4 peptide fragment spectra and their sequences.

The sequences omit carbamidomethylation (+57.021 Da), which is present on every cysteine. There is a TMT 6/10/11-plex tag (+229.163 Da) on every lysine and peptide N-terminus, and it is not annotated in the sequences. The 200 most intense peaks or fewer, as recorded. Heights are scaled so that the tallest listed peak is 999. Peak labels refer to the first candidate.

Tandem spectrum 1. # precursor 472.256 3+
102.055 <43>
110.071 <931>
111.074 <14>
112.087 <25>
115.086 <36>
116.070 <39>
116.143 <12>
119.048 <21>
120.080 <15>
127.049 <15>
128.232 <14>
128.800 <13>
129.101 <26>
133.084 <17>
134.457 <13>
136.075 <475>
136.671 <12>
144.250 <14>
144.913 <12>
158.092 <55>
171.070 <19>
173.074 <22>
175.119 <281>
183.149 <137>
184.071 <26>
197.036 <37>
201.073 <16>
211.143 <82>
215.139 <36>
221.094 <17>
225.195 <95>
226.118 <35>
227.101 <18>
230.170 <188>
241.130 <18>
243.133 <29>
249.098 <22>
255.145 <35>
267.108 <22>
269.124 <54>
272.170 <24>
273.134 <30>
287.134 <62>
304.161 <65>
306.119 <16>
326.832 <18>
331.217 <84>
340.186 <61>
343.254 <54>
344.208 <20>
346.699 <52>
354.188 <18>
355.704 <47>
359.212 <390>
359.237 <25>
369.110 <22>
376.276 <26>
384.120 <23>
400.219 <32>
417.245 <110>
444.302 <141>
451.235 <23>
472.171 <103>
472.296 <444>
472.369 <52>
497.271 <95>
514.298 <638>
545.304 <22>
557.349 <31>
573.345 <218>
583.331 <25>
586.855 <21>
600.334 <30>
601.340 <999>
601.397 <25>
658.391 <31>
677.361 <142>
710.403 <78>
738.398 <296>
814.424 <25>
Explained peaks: y1 175.119, y2 304.161, y3 417.245, y4 514.298, y5 677.361, y6 814.424, b1 359.212, b3 601.340, b4 738.398, b5^2+ 451.235, y1-NH3 158.092, y2-NH3 287.134, y3-NH3 400.219, y4-NH3 497.271, b3-H2O 583.331, a1 331.217, a2 444.302, a3 573.345, a4 710.403, internal-PL-CO 183.149, internal-PL 211.143, internal-LE-CO 215.139, internal-LE 243.133, internal-EH-H2O 249.098, internal-EH 267.108, internal-PLE 340.186, imm E 102.055, imm H 110.071, imm R-NH3 112.087, imm Y 136.075, cleaved tag 230.170, imm H 13C 111.074
Interpretation: ELEHYPLER [almost certain]
Molecular formula: C61[13C]4H100N15[15N]O19
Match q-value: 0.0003

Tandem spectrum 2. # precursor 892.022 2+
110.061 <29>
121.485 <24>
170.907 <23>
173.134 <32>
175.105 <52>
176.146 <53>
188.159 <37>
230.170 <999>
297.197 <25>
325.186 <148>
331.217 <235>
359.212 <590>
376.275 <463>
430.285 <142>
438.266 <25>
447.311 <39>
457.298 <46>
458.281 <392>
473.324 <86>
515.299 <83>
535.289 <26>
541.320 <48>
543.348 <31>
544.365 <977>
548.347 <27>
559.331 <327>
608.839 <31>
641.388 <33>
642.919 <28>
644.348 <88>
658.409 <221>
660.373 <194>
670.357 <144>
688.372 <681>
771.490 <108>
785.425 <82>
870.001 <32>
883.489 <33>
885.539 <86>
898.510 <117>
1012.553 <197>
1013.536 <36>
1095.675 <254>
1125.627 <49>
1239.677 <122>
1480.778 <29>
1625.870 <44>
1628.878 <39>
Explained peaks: y1 376.275, y2 447.311, y3 544.365, y4 658.409, y5 771.490, y6 885.539, y8 1095.675, b1 359.212, b2 458.281, b3 559.331, b4 688.372, b5 785.425, b6 898.510, b7 1012.553, b8 1125.627, b9 1239.677, y4-NH3 641.388, b3-H2O 541.320, b4-H2O 670.357, a1 331.217, a2 430.285, a4 660.373, internal-PLN 325.186, cleaved tag 230.170
Interpretation: EVTEPLNLNPAK [almost certain]
Molecular formula: C74[13C]8H137N17[15N]2O24
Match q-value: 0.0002

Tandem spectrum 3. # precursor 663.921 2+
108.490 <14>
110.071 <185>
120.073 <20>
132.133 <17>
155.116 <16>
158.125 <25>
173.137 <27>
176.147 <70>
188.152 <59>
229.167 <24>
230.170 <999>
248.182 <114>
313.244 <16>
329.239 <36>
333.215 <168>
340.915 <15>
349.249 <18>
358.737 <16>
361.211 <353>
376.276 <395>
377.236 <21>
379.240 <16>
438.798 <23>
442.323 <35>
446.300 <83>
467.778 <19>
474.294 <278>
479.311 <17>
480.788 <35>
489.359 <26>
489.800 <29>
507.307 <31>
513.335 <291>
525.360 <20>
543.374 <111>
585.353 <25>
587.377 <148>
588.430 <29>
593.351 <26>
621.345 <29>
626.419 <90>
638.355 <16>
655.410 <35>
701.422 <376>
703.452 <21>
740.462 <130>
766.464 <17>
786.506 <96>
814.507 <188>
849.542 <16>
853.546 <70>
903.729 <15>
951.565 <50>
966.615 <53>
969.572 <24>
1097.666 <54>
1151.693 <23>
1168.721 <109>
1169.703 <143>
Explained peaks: y1 376.276, y2 513.335, y3 626.419, y4 740.462, y5 853.546, b1 361.211, b2 474.294, b3 587.377, b4 701.422, b5 814.507, b6 951.565, a1 333.215, a2 446.300, a5 786.506, p-NH3^2+ 655.410, imm H 110.071, cleaved tag 230.170
Interpretation: MLLNLHK [almost certain]
Molecular formula: C55[13C]8H109N13[15N]2O13S
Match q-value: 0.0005

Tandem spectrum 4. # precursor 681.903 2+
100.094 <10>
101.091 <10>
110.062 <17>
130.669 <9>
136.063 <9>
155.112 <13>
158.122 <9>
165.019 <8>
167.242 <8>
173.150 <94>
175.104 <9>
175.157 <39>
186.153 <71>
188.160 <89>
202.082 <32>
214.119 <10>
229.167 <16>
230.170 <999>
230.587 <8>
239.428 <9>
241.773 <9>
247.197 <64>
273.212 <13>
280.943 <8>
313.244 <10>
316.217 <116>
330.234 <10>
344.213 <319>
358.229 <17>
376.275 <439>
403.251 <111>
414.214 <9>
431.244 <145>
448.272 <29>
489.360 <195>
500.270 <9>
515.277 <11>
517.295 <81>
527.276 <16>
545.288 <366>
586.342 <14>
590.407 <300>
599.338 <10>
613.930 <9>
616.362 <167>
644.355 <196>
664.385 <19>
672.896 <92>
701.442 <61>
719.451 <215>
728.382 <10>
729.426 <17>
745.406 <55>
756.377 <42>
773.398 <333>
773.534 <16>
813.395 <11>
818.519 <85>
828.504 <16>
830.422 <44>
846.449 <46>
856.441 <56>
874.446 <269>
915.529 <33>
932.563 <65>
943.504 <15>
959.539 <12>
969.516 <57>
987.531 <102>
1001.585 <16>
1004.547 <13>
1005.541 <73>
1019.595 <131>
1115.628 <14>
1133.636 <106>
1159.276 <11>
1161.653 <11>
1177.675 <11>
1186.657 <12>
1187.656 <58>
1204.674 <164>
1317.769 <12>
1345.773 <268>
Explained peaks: y1 376.275, y2 489.360, y3 590.407, y4 719.451, y5 818.519, y6 932.563, y7 1019.595, b1 344.213, b2 431.244, b3 545.288, b4 644.355, b5 773.398, b6 874.446, b7 987.531, y4-H2O 701.442, y6-NH3 915.529, y7-H2O 1001.585, b3-H2O 527.276, b5-NH3 756.377, b6-H2O 856.441, b7-H2O 969.516, a1 316.217, a2 403.251, a3 517.295, a4 616.362, a5 745.406, a6 846.449, a7 959.539, p-H2O^2+ 672.896, internal-SN 202.082, internal-NV 214.119, cleaved tag 230.170
Interpretation: NSNVETLK [almost certain]
Molecular formula: C53[13C]8H105N13[15N]2O19
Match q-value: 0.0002

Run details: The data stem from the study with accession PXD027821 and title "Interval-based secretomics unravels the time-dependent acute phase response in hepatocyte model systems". The material is from Homo sapiens. Proteolysis was carried out with trypsin. Acquisition instrument: Q Exactive.